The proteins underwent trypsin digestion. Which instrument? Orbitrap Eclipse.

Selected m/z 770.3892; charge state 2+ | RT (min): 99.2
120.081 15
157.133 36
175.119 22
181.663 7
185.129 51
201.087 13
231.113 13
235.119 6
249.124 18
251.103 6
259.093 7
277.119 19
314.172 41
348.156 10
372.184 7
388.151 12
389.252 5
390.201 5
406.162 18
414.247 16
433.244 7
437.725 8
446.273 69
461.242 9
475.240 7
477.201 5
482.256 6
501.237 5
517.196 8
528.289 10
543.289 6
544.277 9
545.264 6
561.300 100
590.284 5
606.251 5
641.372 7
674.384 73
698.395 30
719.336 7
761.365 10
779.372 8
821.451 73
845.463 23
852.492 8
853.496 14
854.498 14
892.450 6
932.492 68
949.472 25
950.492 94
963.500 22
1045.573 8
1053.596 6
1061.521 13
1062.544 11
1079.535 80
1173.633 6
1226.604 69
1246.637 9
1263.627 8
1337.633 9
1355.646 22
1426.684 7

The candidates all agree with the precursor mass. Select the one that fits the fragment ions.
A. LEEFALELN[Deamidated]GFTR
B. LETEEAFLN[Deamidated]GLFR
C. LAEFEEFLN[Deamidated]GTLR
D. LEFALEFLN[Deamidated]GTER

LAEFEEFLN[Deamidated]GTLR, choice C. Matching the b and y ions to the spectrum gives 5 for A, 2 for B, 15 for C and 6 for D.

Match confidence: 99%
Assignments: 120.081: Imm-F, 157.133: a2, 175.119: y1, 185.129: b2, 201.087: int AE, 249.124: int EF-CO, 259.093: int EE, 277.119: int EF, 314.172: b3, 348.156: int AEF, 388.151: int EFE-H2O, 389.252: y3, 390.201: int EFL, 406.162: int EFE, 433.244: a4, 446.273: y4, 461.242: b4, 477.201: int AEFE, 543.289: y5-H2O, 544.277: y5-NH3, 561.300: y5, 590.284: b5, 674.384: y6, 821.451: y7, 932.492: y8-H2O, 950.492: y8, 1061.521: y9-H2O, 1079.535: y9, 1226.604: y10, 1337.633: y11-H2O, 1355.646: y11, 1426.684: y12